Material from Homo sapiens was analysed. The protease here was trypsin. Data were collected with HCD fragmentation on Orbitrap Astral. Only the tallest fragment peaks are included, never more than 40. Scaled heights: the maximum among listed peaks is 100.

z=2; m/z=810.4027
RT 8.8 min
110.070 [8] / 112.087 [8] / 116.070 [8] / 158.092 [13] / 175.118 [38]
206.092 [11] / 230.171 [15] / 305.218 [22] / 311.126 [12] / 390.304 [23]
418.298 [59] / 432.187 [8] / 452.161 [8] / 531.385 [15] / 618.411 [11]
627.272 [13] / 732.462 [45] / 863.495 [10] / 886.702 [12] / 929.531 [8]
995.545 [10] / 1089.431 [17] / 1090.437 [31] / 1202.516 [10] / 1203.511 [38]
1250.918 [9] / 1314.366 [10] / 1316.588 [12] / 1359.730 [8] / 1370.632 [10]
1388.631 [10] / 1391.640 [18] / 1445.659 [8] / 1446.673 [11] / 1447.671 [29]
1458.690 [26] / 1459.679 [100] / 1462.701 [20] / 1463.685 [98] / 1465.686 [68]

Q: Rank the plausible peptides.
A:
* [+304.2071]-LLSNMMC[+57.0215]QYR (prob. 99%)

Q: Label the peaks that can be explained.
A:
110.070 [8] ? / 112.087 [8] R-NH3 immonium / 116.070 [8] ? / 158.092 [13] y1-NH3 / 175.118 [38] y1
206.092 [11] ? / 230.171 [15] ? / 305.218 [22] cleaved tag / 311.126 [12] ? / 390.304 [23] a1
418.298 [59] b1 / 432.187 [8] ? / 452.161 [8] internal C[+57.0215]QY / 531.385 [15] b2 / 618.411 [11] b3
627.272 [13] ? / 732.462 [45] b4 / 863.495 [10] b5 / 886.702 [12] ? / 929.531 [8] ?
995.545 [10] ? / 1089.431 [17] y8 / 1090.437 [31] ? / 1202.516 [10] y9 / 1203.511 [38] ?
1250.918 [9] ? / 1314.366 [10] ? / 1316.588 [12] ? / 1359.730 [8] ? / 1370.632 [10] ?
1388.631 [10] ? / 1391.640 [18] ? / 1445.659 [8] ? / 1446.673 [11] ? / 1447.671 [29] ?
1458.690 [26] ? / 1459.679 [100] ? / 1462.701 [20] ? / 1463.685 [98] ? / 1465.686 [68] ?